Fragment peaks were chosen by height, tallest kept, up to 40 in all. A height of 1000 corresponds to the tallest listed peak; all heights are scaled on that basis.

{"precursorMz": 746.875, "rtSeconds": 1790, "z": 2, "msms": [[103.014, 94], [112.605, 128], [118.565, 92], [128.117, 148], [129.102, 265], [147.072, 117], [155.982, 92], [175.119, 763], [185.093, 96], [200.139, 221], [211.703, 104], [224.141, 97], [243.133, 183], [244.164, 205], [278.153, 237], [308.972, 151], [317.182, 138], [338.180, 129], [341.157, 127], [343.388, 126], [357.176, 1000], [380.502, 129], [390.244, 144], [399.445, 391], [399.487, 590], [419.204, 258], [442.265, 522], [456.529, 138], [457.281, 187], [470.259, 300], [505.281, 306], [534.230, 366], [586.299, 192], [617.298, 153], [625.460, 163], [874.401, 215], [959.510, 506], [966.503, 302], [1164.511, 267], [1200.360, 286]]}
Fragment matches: y1 175.12, y3 390.24, b3 419.20, b4 534.23, y8 959.51
Assignment: RFDDLTPEESKR
How sure: very likely, 90%
PTMs: none | Formula: C63H101N19O23 | Monoisotopic mass: 1491.7318 Da | Backbone bonds with an ion: 4 of 11 | Source protein: Reticulocalbin-3 (G4V611) | Position in protein: 62-73 | Neutral mass: 1491.735 Da

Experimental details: Organism(s): Schistosoma mansoni. Conditions of this sample: material: esophageal fragment of adult worm; time: adult, 45 days after mouse infection. enzyme=trypsin. The mass spectrometer used for acquisition was Q Exactive HF.